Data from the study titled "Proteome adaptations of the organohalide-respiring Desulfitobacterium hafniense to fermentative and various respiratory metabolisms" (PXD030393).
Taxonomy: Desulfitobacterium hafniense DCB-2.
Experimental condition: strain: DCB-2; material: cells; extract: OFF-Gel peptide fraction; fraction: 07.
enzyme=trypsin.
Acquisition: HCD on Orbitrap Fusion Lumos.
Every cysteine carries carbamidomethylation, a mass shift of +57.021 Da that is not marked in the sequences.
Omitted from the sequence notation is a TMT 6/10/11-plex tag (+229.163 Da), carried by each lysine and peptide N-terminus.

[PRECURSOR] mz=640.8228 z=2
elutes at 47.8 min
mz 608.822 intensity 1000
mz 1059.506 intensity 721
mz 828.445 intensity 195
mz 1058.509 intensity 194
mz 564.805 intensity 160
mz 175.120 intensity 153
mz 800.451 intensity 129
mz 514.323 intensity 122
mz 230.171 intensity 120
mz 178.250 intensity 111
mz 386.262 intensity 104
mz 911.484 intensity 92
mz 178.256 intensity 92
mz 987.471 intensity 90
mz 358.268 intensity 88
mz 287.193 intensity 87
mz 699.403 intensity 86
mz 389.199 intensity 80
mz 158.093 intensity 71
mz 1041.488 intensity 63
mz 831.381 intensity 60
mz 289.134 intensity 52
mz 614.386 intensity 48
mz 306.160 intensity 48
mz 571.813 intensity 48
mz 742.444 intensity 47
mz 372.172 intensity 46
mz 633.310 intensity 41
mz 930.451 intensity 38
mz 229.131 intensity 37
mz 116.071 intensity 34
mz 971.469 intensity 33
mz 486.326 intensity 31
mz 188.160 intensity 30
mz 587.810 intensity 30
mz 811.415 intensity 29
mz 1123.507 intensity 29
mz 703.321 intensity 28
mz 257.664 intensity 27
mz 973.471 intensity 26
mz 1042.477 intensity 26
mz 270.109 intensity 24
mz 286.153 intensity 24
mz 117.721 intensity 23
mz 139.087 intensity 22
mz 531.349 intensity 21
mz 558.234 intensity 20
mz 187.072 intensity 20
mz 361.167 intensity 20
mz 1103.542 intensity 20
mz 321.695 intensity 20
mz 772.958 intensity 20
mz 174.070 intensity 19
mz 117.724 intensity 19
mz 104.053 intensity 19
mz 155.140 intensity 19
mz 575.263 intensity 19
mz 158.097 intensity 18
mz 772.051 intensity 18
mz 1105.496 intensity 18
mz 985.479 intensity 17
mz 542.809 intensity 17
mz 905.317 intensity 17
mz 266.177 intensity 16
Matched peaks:
m/z 608.822: precursor-CH4SO²⁺
m/z 828.445: b(6)
m/z 175.120: y(1)
m/z 800.451: a(6)
m/z 514.323: b(3)
m/z 230.171: cleaved tag
m/z 386.262: b(2)
m/z 911.484: b(7)-CH4SO
m/z 358.268: a(2)
m/z 287.193: b(1)
m/z 699.403: b(5)
m/z 389.199: y(3)-CH4SO
m/z 158.093: y(1)-NH3
m/z 831.381: y(7)-CH4SO
m/z 289.134: y(2)-NH3
m/z 306.160: y(2)
m/z 930.451: y(8)-CH4SO
m/z 486.326: a(3)
m/z 811.415: b(6)-NH3
m/z 703.321: y(6)-CH4SO
m/z 104.053: imm M
m/z 575.263: y(5)-CH4SO
Top hit: GVQQGEM(ox)MR
Confidence in the match: confident, 98%
PTMs: oxidation on M7; Monoisotopic mass: 1279.6216 Da; Mass error: +7.4 ppm; Explained intensity: 53%; Bonds covered: 7 of 8; Source protein: Dihydroorotase (pyrC, B8FT12); Location: 163-171